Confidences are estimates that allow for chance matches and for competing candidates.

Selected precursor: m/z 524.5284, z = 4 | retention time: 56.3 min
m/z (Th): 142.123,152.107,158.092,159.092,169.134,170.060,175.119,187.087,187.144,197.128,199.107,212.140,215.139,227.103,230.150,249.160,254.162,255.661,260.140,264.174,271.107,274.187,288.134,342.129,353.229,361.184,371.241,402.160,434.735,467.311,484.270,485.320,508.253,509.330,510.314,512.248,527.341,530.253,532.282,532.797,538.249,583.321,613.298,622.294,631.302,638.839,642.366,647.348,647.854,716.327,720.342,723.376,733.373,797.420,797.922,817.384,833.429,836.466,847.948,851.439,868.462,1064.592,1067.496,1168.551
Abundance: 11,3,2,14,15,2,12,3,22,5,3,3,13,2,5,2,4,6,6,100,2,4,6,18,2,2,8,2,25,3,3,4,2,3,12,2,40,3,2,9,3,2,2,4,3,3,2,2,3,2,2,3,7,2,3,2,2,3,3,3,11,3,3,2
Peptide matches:
1. ITWTKGDQTPVPEDPRVR (prob. 99%)
Modified residues: none
Molecular formula: C92H147N27O29
Error: -0.6 ppm
Explained intensity: 80%
Backbone bonds with an ion: 13 of 17
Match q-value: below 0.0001
Species: Equus caballus
Order taken from the database: I1-T2, G6-D7, P12-E13, P15-R16
Explained peaks: 158.092 (y1-NH3) | 159.092 (immonium W) | 175.119 (y1) | 187.144 (a2) | 197.128 (b2-H2O) | 199.107 (internal TP) | 212.140 (internal TK-H2O) | 215.139 (b2) | 227.103 (internal PE) | 230.150 (internal TK) | 254.162 (internal PR) | 255.661 (y4-NH3(2+)) | 260.140 (internal TW-CO) | 264.174 (y4(2+)) | 274.187 (y2) | 288.134 (internal TW) | 342.129 (internal PED) | 353.229 (internal PRV) | 402.160 (internal GDQT) | 434.735 (y7(2+)) | 484.270 (y8(2+)) | 509.330 (y4-H2O) | 510.314 (y4-NH3) | 527.341 (y4) | 532.797 (y9(2+)) | 538.249 (internal PVPED) | 583.321 (y10(2+)) | 638.839 (y11-NH3(2+)) | 642.366 (y5) | 647.348 (y11(2+)) | 647.854 (y11(2+)+i) | 733.373 (y13(2+)) | 797.420 (y14(2+)) | 797.922 (y14(2+)+i) | 847.948 (y15(2+)) | 851.439 (y7-NH3) | 868.462 (y7) | 1064.592 (y9)

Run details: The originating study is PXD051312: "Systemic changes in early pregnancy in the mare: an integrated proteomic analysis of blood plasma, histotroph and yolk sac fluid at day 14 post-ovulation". Source organism: Equus caballus. Cleavage enzyme: trypsin. Fragmentation was carried out by HCD.